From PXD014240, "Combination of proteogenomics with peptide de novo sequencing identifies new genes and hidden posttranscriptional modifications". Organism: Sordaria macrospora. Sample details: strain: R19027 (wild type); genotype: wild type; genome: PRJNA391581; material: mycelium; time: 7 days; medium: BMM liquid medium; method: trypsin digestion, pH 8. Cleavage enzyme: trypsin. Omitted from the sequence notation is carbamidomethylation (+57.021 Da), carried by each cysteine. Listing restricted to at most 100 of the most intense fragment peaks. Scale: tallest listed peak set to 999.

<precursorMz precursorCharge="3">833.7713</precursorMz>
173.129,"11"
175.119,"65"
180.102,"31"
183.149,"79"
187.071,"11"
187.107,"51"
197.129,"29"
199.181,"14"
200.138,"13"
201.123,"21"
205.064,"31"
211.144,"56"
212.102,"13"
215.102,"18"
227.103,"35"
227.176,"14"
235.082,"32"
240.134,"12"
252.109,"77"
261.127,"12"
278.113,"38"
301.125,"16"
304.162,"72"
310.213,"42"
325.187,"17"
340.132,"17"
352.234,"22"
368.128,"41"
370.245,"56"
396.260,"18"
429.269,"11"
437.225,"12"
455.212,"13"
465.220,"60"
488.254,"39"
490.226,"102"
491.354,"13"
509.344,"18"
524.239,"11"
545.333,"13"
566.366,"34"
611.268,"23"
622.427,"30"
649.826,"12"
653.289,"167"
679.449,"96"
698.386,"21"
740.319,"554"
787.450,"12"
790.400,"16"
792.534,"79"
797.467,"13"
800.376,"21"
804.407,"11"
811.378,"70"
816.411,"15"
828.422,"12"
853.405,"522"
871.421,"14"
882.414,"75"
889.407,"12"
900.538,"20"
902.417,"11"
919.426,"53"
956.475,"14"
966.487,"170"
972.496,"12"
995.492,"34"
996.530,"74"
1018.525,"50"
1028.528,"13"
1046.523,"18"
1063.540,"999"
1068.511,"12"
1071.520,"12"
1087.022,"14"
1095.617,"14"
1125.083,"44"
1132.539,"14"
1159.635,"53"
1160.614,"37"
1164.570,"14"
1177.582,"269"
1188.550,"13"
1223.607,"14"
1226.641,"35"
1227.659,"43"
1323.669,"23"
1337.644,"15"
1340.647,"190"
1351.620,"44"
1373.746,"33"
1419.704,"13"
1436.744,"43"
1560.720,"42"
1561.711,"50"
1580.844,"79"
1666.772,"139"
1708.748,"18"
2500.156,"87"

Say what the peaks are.
175.119,y1 +R
304.162,y2 +E
490.226,y4 +GE
653.289,y5 +Y
740.319,y6 +S
853.405,y7 +L
966.487,y8 +L
1063.540,y9 +P
1177.582,y10 +N
1340.647,y11 +Y
1560.720,y13 +GY
370.245,b4
566.366,b6 +PV
679.449,b7 +L
792.534,b8 +L
1046.523,y9-NH3
902.417,y15-NH3++
352.234,b4-H2O
996.530,b18-H2O++
173.129,internal-LS-CO
183.149,internal-PL-CO
187.071,internal-GE
197.129,internal-PV
199.181,internal-LL-CO
200.138,internal-KA
201.123,internal-LS
205.064,internal-M(ox)G
211.144,internal-PL
212.102,internal-NP
227.176,internal-LL
261.127,internal-LM(ox)
278.113,internal-YN
310.213,internal-PVL
325.187,internal-NPL
368.128,internal-M(ox)GY
396.260,internal-KAPV
488.254,internal-YNPL
1561.711,y13 13C

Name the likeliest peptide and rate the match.
GLKAPVLLM(ox)GYYNPLLSYGEER
Certainty: 99%
Also possible: none in contention
Probable second peptide in the scan: NHGGVPEIDPEKYYLEIEGLVK, 3+, precursor 833.77. Ions: b2 252.109, b5 465.220, y5 545.333, y7 787.450, y8 900.538, b9 919.426